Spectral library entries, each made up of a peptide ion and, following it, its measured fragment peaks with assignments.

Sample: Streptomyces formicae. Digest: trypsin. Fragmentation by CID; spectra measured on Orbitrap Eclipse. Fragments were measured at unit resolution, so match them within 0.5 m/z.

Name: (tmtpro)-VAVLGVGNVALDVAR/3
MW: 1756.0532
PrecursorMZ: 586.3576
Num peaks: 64
175.07 45 y1
246.09 42 y2
372.77 60
391.71 32
404.22 41 b1
422.23 154 b6++
422.76 45
431.31 39
450.87 124 b7++
451.39 109
460.29 117 y4
495.22 45
504.75 30
507.77 43
508.33 41
513.10 30
517.37 31
525.63 35
526.84 59
529.56 79
535.52 34
535.83 31 y11++
536.78 32
537.26 70
537.68 45
542.36 36
543.26 40
544.89 33
547.29 37
549.32 30
551.33 83
552.31 30
556.75 38
557.53 999 b9++
559.96 71
568.34 547
569.29 359
571.61 43
572.33 67
573.35 124 y5
574.30 146 b3
574.91 78
575.48 32
577.28 273
577.75 99
592.94 39
604.25 33
625.28 35
644.36 368 y6
645.28 70 y6 M+1
649.37 86 b11++
649.87 31
687.54 52 b4
731.73 37
743.39 52 y7
744.51 148 b5
745.45 32 b5 M+1
756.32 79
756.86 55
791.94 72 b14++
792.42 61
857.49 50 y8
897.40 51
914.44 87 y9
Confidence: 99%

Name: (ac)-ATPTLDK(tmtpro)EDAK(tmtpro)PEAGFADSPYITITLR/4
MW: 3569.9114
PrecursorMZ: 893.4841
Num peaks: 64
389.22 67 y3
502.24 71 y4
504.41 61
536.32 147
536.81 89
552.25 61
570.08 123
601.76 78 b8++
602.11 54
602.68 90
603.40 110 y5
607.59 58
608.14 70
716.42 66 y6
775.28 108
798.53 54 b17+++
835.58 153
835.98 128
840.27 553
858.40 67
858.88 79
860.84 93
861.18 64
865.83 999 b19+++
875.86 210 y16++
876.38 178
876.97 78
902.51 82
910.42 58
910.96 665 b11++
911.46 653
911.94 206
976.58 319 y8
977.56 226 y8 M+1
978.54 67
990.51 77
1016.10 77
1016.60 90
1024.04 70
1024.44 78
1056.25 113
1059.45 69
1060.03 100 b14++
1063.46 57 y9
1064.61 57
1092.58 107 y17++
1127.47 110
1128.05 74
1161.55 65
1162.06 55
1178.61 155 y10
1179.62 93 y10 M+1
1185.07 86 y19++
1185.58 91
1186.10 63
1249.65 145 y11 or y20++
1250.20 55
1250.65 83
1255.17 94
1298.08 58
1298.60 219 b19++
1299.16 79
1750.78 82 y16
1751.77 94 y16 M+1
Confidence: 99%

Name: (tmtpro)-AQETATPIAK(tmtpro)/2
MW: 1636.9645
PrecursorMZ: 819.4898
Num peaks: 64
348.17 32 a1
376.25 135 b1
451.28 261 y1
504.31 109 b2
522.34 340 y2
523.14 40 y2 M+1
633.38 248 b3
690.31 33
704.93 34
731.53 43
732.03 32
732.47 999 y4
733.41 173 y4 M+1
734.39 193 b4
745.43 31
766.86 108
777.48 35 a5
784.33 52
784.80 59
786.69 31
787.40 92 b5-H2O
788.16 71
788.98 46
789.45 62
791.26 33
793.15 262
796.49 51
797.35 166
797.94 73
798.69 54
799.18 39
801.57 351
805.44 299 b5
810.55 540 parent-H2O++
833.58 275 y5
855.56 37
862.36 92
878.63 38
888.44 133 b6-H2O
904.56 181 y6
905.42 36 y6 M+1
906.48 918 b6
907.46 96 b6 M+1
987.62 34 y7-H2O
1005.60 261 y7
1006.62 39 y7 M+1
1116.62 323 b8
1117.61 45
1134.65 124 y8
1187.64 316 b9
1188.76 33 b9 M+1
1245.73 51 y9-NH3
1262.71 196 y9
1333.73 65
1406.78 31
1408.77 123
1476.85 81
1477.79 312
1478.79 143
1479.84 206
1480.84 476
1481.79 318
1482.77 324
1483.79 264
Confidence: 99%

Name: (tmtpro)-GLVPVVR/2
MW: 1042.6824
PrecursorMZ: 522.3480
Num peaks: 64
175.06 229 y1
197.09 32
230.15 120
257.09 127 y2-NH3
296.14 46
305.28 40
336.20 118
362.21 70 b1
410.26 31
418.21 99
427.18 68
451.34 192
453.26 223 y4-NH3
469.83 51
470.33 178 y4
473.31 95
473.73 62
475.29 169 b2
476.45 31 b2 M+1
481.90 149
482.40 40
484.15 43
487.29 97
491.34 42
494.18 44
499.24 34
501.32 97
501.73 36
504.24 145
505.23 68
505.97 35
510.53 63
513.34 351 parent-H2O++
513.77 108
546.34 61 a3
557.73 79
558.27 59
569.35 68 y5
574.37 954 b3
598.33 40
659.47 33
682.46 55 y6
695.45 34
712.40 83
739.41 76
770.52 439 b5
811.46 33
812.45 42
814.52 236
841.61 36 a6
869.60 539 b6
870.44 65 b6 M+1
882.57 224
883.51 904
884.53 213
885.59 262
886.57 999
887.56 781
888.54 963
889.59 762
912.48 39
914.52 59
915.49 45
917.53 36
Confidence: 98%